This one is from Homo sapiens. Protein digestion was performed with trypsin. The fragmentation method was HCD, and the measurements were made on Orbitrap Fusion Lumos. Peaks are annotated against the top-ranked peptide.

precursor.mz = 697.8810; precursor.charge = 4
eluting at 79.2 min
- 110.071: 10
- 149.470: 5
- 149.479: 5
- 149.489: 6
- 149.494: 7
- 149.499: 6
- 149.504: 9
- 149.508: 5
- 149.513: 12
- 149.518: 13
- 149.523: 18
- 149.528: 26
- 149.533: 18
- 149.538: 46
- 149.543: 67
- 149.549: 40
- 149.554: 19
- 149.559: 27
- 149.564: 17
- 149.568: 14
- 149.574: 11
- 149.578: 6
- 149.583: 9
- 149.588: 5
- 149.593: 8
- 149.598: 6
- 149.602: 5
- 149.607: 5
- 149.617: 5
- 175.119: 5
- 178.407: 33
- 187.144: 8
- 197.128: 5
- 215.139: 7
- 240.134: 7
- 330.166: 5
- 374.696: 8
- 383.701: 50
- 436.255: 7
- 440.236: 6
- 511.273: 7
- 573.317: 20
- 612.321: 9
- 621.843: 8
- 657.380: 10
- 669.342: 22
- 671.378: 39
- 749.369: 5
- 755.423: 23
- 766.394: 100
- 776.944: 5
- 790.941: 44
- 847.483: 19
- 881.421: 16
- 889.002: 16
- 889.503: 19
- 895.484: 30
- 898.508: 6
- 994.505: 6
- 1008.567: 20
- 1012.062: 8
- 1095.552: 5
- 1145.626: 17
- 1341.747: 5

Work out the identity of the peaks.
110.071 [Imm-H] | 175.119 [y(1)] | 187.144 [int. LT-CO] | 197.128 [int. PV] | 215.139 [int. LT] | 240.134 [int. PAA] | 330.166 [int. TLD] | 374.696 [y(7)-H2O^2] | 383.701 [y(7)^2] | 436.255 [int. PVPAA] | 440.236 [y(3)] | 511.273 [y(4)] | 573.317 [b(7)^2] | 612.321 [y(5)] | 621.843 [b(8)^2] | 669.342 [y(6)] | 671.378 [b(9)^2] | 749.369 [y(7)-NH3] | 755.423 [b(11)^2] | 766.394 [y(7)] | 790.941 [b(12)^2] | 847.483 [b(13)^2] | 881.421 [y(8)] | 889.002 [b(14)-H2O^2] | 889.503 [b(14)-H2O^2 isotope] | 895.484 [b(5)] | 994.505 [y(9)] | 1008.567 [b(6)] | 1012.062 [b(16)^2] | 1095.552 [y(10)] | 1145.626 [b(7)] | 1341.747 [b(9)]

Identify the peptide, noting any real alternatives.
(+304.21)-SLFQDIHPVPAALTLDPGTAHQR (high, 99%)

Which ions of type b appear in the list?
b5, b6, b7, b8, b9, b11, b12, b13 and b16.

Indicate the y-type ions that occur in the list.
y1, y3, y4, y5, y6, y7, y8, y9 and y10.